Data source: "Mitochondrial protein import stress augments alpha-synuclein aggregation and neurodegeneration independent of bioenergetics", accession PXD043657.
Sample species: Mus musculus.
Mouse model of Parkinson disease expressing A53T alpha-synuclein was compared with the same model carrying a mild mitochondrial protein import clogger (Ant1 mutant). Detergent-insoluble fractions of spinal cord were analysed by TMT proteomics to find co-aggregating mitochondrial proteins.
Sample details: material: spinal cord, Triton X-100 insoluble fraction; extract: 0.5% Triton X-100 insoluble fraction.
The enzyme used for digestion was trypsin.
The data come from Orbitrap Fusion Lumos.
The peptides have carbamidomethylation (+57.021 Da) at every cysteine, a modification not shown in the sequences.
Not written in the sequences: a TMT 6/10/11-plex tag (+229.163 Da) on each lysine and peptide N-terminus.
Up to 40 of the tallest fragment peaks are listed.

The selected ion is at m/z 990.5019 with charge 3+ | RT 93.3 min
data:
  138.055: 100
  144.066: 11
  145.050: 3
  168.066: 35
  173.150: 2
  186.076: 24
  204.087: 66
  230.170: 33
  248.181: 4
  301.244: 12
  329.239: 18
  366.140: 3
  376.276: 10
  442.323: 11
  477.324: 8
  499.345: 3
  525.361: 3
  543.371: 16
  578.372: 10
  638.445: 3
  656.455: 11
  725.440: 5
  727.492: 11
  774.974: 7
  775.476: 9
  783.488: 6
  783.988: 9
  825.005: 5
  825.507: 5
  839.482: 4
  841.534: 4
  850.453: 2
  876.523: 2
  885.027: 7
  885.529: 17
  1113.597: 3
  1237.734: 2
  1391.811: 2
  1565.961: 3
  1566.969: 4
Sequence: VLTLANFTTK plus an N-glycan near 1404 Da; its composition is open (90%)
Identified fragments:
m/z 138.055: ox HexNAc fragment
m/z 144.066: ox HexNAc fragment
m/z 168.066: ox HexNAc-2H2O
m/z 186.076: ox HexNAc-H2O
m/z 204.087: ox HexNAc
m/z 230.170: whole tag
m/z 301.244: a1
m/z 329.239: b1
m/z 366.140: ox HexHexNAc
m/z 376.276: y1
m/z 442.323: b2
m/z 477.324: y2
m/z 525.361: b3-H2O
m/z 543.371: b3
m/z 578.372: y3
m/z 638.445: b4-H2O
m/z 656.455: b4
m/z 725.440: y4
m/z 727.492: b5
m/z 783.488: Y0^2
m/z 783.988: Y0^2 isotope
m/z 839.482: y5
m/z 841.534: b6
m/z 885.027: Y1^2
m/z 1237.734: y9
m/z 1565.961: Y0
m/z 1566.969: Y0 isotope